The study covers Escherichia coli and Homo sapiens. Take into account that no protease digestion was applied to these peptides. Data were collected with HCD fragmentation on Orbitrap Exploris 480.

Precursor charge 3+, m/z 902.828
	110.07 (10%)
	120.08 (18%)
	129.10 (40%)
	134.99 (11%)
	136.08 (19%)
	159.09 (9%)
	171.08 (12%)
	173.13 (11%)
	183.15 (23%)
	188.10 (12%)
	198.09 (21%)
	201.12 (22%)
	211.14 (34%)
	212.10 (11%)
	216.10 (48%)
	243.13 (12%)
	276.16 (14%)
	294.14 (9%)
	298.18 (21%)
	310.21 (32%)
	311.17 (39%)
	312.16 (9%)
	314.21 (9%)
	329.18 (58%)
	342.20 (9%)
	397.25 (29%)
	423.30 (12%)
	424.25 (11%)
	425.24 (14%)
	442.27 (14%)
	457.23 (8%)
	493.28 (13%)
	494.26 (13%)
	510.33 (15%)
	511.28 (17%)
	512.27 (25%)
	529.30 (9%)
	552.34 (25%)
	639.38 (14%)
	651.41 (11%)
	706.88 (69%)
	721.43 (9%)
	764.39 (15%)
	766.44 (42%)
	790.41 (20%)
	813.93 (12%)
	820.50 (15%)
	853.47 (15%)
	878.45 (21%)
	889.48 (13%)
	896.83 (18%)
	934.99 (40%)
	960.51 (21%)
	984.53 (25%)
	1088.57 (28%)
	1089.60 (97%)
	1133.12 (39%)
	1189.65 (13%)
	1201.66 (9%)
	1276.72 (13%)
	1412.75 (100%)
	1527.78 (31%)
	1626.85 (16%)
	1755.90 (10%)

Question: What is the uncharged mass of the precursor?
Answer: 2705.462 Da; that is (m/z − 1.00728) times 3.

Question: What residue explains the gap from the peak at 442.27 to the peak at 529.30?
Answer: The gap equals 87.03 and corresponds to serine (S), which has a residue mass of 87.03.

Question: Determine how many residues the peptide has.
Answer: A total of 24 residues.

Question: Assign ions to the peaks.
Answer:
  276.16 y2 +KE
  790.41 y6
  889.48 y7 +V
  960.51 y8 +A
  1088.57 y9 +Q
  1201.66 y10 +I
  1412.75 y12 +PN
  706.88 y12^2
  1527.78 y13 +D
  764.39 y13^2
  1626.85 y14 +V
  813.93 y14^2
  1755.90 y15 +E
  878.45 y15^2
  934.99 y16^2 +L
  984.53 y17^2 +V
  1089.60 y19^2 +PL
  1133.12 y20^2 +S
  1189.65 y21^2 +L
  216.10 b2 +QS
  329.18 b3 +L
  442.27 b4 +L
  529.30 b5 +S
  198.09 b2-H2O
  311.17 b3-H2O
  425.24 b4-NH3
  511.28 b5-H2O
  512.27 b5-NH3
  721.43 b7-H2O
  820.50 b8-H2O
  1276.72 b12-H2O
  188.10 a2
  896.83 p-H2O^3
  173.13 internal SL-CO
  183.15 internal PL-CO
  201.12 internal SL
  211.14 internal PL
  212.10 internal PN
  243.13 internal LE
  298.18 internal LSP
  310.21 internal PLV
  314.21 internal SLL
  342.20 internal VLE
  397.25 internal SPLV
  423.30 internal PLVL
  457.23 internal LEVD
  552.34 internal PLVLE
  651.41 internal PLVLEV

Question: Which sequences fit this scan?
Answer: QSLLSPLVLEVDPNIQAVRTQEKE (prob. 99%)

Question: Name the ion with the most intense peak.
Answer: That peak, m/z 1412.75, is y12: the last 12 residues (PNIQAVRTQEKE), charge 1+.

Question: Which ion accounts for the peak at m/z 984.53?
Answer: The identity of the m/z 984.53 peak is y17^2: the last 17 residues (VLEVDPNIQAVRTQEKE), charge 2+.